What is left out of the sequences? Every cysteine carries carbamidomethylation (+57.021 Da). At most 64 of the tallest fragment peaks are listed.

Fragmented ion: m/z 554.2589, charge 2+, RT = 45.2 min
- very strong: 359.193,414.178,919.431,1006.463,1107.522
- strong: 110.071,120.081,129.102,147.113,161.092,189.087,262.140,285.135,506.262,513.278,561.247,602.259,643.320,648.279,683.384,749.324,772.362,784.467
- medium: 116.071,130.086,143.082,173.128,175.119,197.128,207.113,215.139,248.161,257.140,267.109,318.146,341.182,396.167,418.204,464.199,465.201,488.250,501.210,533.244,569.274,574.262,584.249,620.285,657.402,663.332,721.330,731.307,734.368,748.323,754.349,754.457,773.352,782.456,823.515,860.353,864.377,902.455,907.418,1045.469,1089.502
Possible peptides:
  TSFEHFPDK, 99%
Mods: none | Monoisotopic mass: 1106.5033 Da | Matched intensity: 63% | Bonds covered: 8 of 8 | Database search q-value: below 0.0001 | Observed mass: 1106.503 Da | Order not shown by the fragments: none
Ions assigned:
mz,ion
147.113,y1
262.140,y2
359.193,y3
506.262,y4
643.320,y5
772.362,y6
919.431,y7
1006.463,y8
189.087,b2
465.201,b4
602.259,b5
749.324,b6
129.102,y1-H2O
130.086,y1-NH3
341.182,y3-H2O
488.250,y4-H2O
754.349,y6-H2O
318.146,b3-H2O
584.249,b5-H2O
161.092,a2
574.262,a5
721.330,a6
257.140,internal HF-CO
267.109,internal EH
285.135,internal HF
396.167,internal FEH-H2O
414.178,internal FEH
501.210,internal SFEH
561.247,internal FEHF
110.071,imm. H
120.081,imm. F

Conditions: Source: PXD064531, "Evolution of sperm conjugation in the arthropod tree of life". Conditions of this sample: organism: Cuerna striata; material: spermatostyles (pooled from several males); extract: SDS-PAGE gel slice, in-gel tryptic digest; fraction: gel slice 2. The protein sample was treated with trypsin for digestion. Recorded on Orbitrap Fusion Lumos.